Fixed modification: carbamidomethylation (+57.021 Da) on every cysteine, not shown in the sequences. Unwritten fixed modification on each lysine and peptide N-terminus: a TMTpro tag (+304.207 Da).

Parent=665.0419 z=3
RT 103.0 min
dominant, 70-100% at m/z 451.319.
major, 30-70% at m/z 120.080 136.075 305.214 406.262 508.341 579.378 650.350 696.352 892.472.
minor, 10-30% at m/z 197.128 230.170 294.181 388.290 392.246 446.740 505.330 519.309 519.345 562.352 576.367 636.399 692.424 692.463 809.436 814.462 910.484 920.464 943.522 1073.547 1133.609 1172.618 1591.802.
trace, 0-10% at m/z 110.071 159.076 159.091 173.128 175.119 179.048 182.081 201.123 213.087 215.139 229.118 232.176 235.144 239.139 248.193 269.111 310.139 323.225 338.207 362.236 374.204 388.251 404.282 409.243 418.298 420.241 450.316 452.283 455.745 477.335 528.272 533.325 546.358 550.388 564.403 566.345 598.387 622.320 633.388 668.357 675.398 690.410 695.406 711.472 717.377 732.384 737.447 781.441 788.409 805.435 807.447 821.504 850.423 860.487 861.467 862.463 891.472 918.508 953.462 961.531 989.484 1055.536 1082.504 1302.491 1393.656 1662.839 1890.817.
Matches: {"FDEITYVELQK": 0.99}
Molecular formula: C80[13C]14H147N15[15N]4O27; Calculated mass: 1992.1065 Da; Precursor mass error: -1.3 ppm; Protein's organism: Mus musculus; Observed mass: 1992.104 Da; Peptide ends: one end was not made by the enzyme; Order not shown by the fragments: D2-E3
Fragment annotation: 451.319 (y1); 579.378 (y2); 692.463 (y3); 821.504 (y4); 452.283 (b1); 696.352 (b3); 809.436 (b4); 910.484 (b5); 1073.547 (b6); 1172.618 (b7); 562.352 (y2-NH3); 892.472 (b5-H2O); 1055.536 (b6-H2O); 668.357 (a3); 781.441 (a4); 120.080 (immonium F); 136.075 (immonium Y); 305.214 (tag ion)

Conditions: Origin (species): Mus musculus. Conditions of this sample: material: chondrocytes; extract: total protein (unenriched); fraction: 04. Protease for the digest: trypsin. The mass spectrometer used for acquisition was Orbitrap Fusion Lumos.